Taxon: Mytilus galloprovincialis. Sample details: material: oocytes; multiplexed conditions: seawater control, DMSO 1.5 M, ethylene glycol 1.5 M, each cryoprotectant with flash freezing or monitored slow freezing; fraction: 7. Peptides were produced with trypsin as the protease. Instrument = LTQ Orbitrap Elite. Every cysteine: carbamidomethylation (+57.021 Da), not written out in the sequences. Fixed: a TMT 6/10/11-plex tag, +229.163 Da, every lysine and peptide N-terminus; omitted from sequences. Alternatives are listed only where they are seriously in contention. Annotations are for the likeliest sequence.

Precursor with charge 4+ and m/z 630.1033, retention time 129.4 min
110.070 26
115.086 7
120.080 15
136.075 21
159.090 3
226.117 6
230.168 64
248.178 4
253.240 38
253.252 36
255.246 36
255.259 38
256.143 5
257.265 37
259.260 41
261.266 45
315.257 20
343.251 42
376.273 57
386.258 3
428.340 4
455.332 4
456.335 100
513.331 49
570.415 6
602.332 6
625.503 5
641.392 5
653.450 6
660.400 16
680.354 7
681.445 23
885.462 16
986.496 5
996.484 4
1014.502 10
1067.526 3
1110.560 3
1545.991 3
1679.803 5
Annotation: 376.273: y1; 513.331: y2; 660.400: y3; 1067.526: y6; 343.251: b1; 456.335: b2; 681.445: b4; 315.257: a1; 428.340: a2; 653.450: a4; 226.117: internal-PQ; 602.332: internal-KED; 641.392: internal-PWK; 885.462: internal-PWKED; 1014.502: internal-PWKEDE; 110.070: H immonium; 120.080: F immonium; 136.075: Y immonium; 159.090: W immonium; 230.168: whole tag
Call: ILPQPWKEDEYFHK, probability 99%
PTMs: only the fixed ones
Molecular formula: C112[13C]12H184N23[15N]3O29
Monoisotopic mass: 2516.4036 Da
Bonds covered: 7 of 13
Protein match: Large subunit ribosomal protein L37 (MGAL_10B032415, A0A8B6EMQ0)
Location: 382-395
Observed mass: 2516.384 Da